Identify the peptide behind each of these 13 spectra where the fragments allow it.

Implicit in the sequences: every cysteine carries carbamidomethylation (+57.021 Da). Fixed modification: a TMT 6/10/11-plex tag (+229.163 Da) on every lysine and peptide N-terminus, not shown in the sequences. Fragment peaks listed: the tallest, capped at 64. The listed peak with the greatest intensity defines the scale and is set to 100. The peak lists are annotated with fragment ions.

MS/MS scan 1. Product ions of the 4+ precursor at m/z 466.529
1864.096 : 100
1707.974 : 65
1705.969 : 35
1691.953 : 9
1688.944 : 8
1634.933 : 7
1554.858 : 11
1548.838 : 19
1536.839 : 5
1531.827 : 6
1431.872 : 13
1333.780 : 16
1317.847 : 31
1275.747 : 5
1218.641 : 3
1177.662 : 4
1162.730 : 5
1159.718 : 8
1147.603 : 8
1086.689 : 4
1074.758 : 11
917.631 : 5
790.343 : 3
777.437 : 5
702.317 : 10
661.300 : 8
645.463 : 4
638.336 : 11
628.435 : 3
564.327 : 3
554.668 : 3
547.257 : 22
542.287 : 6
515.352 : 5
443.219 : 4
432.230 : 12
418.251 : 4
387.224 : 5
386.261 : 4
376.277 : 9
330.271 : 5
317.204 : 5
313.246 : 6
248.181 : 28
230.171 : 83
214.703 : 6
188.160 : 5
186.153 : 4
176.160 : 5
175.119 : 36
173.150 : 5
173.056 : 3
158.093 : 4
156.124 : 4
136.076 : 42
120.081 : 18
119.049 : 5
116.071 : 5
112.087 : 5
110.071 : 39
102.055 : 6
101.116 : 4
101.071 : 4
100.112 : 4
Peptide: unidentified

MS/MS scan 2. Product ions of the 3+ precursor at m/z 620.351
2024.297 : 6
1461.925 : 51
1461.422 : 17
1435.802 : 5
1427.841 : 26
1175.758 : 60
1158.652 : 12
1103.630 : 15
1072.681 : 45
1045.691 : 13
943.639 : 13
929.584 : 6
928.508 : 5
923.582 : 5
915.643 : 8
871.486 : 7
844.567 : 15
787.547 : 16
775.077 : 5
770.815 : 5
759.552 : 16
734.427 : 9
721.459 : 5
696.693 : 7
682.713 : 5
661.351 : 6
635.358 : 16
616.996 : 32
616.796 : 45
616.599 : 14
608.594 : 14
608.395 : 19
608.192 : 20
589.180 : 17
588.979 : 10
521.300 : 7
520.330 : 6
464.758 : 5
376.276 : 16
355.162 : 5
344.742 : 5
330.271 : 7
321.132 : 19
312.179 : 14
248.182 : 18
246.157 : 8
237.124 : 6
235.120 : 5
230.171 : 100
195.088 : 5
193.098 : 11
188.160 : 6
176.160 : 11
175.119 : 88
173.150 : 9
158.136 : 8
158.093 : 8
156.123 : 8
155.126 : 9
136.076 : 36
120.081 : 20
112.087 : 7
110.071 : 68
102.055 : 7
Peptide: unknown

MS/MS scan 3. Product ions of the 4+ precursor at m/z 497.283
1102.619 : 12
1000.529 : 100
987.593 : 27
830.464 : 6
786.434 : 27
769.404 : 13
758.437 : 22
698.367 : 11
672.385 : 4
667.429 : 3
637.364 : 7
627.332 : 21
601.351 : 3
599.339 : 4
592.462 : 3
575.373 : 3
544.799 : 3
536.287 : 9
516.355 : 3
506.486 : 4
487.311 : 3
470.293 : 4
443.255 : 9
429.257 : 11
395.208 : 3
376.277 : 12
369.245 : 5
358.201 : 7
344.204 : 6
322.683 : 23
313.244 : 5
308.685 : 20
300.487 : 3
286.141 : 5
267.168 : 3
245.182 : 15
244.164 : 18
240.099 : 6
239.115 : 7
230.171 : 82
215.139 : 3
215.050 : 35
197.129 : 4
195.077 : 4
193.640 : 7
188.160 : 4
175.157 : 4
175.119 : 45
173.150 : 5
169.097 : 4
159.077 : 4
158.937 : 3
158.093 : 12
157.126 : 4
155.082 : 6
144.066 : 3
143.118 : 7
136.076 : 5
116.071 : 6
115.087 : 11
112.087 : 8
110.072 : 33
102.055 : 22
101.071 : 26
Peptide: no peptide assigned

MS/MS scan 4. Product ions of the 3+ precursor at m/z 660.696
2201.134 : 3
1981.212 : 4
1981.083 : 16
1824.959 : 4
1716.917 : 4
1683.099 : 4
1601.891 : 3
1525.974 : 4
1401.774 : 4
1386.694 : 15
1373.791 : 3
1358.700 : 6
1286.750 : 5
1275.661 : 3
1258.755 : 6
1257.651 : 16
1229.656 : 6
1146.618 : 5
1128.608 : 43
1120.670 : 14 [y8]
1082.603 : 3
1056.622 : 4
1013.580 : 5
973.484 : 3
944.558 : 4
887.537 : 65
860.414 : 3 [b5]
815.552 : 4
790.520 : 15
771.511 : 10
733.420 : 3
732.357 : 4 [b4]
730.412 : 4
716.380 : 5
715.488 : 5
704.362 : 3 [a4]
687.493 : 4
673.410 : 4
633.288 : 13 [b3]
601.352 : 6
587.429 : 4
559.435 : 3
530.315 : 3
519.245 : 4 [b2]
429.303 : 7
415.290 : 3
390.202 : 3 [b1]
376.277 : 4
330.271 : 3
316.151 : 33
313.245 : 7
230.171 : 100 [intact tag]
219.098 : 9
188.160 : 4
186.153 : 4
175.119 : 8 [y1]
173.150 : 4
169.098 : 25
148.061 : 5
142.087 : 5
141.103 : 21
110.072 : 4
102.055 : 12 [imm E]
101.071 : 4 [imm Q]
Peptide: CENVQPSGSFKIR (85%)
Mods: only the fixed ones | Calculated mass: 1979.0664 Da | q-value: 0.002 | Protein: Serine dehydratase-like (SDSL, Q96GA7)

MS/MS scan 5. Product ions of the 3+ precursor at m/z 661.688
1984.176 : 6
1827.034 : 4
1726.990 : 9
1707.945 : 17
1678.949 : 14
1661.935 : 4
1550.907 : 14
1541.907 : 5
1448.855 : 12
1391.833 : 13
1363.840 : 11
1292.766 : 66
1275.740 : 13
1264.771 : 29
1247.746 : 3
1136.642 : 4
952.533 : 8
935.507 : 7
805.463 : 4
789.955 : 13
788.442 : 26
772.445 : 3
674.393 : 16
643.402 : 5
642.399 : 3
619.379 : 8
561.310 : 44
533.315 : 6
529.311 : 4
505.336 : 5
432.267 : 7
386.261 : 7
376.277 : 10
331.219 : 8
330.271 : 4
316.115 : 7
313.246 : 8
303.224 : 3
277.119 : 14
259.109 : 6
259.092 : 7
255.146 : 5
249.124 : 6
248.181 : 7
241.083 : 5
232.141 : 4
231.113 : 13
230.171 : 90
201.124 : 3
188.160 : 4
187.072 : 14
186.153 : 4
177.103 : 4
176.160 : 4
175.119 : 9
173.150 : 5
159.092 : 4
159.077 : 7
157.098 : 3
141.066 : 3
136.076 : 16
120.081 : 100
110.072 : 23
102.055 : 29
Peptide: unidentified

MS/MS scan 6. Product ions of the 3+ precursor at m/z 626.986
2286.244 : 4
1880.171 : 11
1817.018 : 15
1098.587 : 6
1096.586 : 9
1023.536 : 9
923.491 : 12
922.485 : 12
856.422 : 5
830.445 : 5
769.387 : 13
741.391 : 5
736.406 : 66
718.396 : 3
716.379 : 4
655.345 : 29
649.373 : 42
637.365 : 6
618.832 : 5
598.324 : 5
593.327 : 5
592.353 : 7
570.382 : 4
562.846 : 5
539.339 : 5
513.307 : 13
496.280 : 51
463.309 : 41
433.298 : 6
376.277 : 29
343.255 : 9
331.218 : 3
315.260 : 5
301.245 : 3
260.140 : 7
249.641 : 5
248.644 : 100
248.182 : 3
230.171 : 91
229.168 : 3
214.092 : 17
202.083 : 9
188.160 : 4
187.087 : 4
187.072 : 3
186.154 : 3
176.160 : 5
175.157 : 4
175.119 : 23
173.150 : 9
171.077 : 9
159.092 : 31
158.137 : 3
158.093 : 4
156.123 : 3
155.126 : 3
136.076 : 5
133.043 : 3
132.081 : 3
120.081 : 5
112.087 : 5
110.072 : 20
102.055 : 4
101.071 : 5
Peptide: no confident match

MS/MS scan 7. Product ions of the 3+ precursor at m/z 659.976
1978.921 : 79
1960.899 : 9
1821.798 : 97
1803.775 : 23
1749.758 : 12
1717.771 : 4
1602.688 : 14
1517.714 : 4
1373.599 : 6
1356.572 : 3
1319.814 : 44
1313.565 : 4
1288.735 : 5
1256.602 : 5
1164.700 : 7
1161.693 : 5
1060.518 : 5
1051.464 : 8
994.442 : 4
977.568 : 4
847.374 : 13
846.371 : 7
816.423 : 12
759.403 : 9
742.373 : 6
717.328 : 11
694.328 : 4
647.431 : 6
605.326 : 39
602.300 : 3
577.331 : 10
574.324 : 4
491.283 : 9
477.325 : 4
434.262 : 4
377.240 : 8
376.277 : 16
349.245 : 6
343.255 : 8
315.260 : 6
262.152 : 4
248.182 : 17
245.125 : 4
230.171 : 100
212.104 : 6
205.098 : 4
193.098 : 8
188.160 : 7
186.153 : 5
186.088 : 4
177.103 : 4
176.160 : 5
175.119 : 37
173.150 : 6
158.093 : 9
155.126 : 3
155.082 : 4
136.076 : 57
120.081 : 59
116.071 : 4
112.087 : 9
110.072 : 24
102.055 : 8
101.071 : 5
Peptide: unassigned

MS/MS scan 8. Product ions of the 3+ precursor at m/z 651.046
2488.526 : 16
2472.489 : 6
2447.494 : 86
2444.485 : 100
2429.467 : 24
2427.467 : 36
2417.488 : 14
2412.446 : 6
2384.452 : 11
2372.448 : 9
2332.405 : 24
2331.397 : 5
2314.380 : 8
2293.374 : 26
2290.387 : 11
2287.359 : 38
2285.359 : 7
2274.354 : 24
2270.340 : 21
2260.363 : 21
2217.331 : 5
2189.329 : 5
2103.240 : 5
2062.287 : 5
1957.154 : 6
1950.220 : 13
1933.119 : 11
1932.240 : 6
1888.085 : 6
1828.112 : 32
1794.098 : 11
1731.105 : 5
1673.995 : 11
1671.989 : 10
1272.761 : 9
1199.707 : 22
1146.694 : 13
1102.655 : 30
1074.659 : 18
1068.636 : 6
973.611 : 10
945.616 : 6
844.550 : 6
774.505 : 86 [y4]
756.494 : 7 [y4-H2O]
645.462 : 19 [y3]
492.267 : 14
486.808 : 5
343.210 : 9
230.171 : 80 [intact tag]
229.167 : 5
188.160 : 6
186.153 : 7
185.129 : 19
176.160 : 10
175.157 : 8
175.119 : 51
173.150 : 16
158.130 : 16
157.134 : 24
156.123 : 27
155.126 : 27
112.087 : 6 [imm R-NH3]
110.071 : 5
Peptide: QSKDMEERLK (40%)

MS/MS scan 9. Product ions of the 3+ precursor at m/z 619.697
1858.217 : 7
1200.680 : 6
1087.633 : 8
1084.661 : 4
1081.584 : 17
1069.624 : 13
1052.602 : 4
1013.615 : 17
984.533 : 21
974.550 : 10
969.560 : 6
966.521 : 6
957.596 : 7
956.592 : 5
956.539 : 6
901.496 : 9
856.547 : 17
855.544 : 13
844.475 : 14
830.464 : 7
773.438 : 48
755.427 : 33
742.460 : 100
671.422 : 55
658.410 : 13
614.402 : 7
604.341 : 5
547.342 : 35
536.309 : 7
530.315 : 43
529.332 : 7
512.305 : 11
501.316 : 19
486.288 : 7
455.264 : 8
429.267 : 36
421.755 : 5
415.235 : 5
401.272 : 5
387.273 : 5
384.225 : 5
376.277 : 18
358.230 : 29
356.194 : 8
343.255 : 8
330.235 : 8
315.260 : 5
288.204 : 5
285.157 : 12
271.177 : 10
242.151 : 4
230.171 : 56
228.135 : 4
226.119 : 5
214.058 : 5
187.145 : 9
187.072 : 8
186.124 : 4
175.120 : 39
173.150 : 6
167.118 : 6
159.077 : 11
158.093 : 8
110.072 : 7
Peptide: unknown

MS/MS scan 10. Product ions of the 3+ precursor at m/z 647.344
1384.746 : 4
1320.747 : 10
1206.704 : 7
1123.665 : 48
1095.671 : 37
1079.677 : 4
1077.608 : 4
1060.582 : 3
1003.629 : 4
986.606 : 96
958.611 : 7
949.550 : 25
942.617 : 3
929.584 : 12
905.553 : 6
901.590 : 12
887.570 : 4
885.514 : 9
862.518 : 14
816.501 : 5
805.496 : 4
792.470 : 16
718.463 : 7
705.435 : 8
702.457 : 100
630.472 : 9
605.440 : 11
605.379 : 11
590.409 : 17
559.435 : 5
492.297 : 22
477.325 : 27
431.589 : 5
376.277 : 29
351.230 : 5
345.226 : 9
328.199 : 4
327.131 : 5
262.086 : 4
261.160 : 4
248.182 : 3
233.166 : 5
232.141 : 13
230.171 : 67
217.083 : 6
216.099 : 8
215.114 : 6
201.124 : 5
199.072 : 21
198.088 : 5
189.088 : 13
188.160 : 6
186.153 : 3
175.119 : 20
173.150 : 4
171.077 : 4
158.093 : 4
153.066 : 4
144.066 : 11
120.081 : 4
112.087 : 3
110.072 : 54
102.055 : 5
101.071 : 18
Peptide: unassigned

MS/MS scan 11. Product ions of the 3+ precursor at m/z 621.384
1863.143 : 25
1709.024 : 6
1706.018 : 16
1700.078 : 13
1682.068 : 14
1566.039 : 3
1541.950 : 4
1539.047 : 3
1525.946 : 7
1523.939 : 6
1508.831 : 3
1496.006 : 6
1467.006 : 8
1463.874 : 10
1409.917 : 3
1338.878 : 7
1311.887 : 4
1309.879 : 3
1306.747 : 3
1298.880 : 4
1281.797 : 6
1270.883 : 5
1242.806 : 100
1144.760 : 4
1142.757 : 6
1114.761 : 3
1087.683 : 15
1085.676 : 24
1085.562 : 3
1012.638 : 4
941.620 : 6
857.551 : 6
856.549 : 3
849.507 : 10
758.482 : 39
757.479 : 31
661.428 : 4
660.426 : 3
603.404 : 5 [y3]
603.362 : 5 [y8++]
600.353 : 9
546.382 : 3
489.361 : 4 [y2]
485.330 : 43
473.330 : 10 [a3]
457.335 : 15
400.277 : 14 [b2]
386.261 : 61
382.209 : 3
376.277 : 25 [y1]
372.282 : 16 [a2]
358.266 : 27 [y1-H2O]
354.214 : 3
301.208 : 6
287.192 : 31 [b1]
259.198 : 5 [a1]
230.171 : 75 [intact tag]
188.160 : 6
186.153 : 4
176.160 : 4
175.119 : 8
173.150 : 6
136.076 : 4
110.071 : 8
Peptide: GITRARVEFNLK (85%)
Mods: only the fixed ones | Calculated mass: 1861.1303 Da | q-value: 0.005 | Protein: Cilia- and flagella-associated protein 47 (CFAP47, Q6ZTR5)

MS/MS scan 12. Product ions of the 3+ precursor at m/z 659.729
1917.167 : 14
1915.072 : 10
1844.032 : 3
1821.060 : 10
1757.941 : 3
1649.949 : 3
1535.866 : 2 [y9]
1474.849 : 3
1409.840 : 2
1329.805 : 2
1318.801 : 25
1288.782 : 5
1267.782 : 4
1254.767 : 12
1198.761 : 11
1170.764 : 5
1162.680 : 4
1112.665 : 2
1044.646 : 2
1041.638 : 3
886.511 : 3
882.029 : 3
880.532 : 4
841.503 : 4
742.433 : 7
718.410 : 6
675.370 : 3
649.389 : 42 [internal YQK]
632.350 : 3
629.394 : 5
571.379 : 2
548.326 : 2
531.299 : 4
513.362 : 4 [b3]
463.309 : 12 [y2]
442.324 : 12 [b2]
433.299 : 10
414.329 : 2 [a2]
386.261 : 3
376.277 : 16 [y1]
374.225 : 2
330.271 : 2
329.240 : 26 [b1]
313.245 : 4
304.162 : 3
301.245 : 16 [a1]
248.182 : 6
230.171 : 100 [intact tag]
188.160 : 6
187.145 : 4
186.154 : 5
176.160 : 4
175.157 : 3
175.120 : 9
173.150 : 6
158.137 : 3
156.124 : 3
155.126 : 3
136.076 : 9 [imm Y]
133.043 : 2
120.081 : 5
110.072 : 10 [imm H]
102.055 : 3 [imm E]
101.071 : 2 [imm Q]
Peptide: VIAHSEYQKSK (60%)

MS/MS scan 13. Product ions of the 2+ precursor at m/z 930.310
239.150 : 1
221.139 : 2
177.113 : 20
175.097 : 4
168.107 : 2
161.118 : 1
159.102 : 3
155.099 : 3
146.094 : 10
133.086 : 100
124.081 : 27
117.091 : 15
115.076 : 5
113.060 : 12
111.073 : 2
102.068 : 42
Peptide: none found

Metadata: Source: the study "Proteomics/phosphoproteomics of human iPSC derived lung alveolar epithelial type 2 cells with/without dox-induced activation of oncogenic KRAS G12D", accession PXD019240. The material is from Homo sapiens. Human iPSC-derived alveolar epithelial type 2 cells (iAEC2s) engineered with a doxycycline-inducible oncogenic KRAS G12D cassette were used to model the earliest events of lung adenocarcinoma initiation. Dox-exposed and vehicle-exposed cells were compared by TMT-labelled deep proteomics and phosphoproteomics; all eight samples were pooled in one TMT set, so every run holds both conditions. Digestion: trypsin. Data were collected on Q Exactive HF-X. Processing: isotope clusters collapsed and converted to charge 1; other peaks left as measured.